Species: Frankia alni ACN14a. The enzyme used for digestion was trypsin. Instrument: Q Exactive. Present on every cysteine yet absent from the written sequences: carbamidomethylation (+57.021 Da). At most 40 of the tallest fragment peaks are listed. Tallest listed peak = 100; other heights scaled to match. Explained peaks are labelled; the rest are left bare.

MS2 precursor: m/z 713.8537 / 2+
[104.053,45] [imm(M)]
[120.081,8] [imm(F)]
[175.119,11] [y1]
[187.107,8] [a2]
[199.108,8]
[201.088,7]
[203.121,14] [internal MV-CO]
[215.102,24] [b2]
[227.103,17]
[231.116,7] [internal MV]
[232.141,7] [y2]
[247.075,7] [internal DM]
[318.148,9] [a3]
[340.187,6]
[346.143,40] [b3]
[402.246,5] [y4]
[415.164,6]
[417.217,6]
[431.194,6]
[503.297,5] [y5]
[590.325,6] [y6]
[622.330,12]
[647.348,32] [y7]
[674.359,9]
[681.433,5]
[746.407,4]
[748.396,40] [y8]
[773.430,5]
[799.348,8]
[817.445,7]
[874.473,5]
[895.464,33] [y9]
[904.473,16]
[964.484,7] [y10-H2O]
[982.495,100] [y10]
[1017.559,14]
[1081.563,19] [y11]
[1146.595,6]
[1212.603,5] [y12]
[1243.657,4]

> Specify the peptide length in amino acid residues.
A total of 14 residues.

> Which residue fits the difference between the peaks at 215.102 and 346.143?
With a residue mass of 131.040, methionine (M) matches the gap of 131.041.

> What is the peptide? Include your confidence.
VDMVSFTGSTGIGR, probability 0.99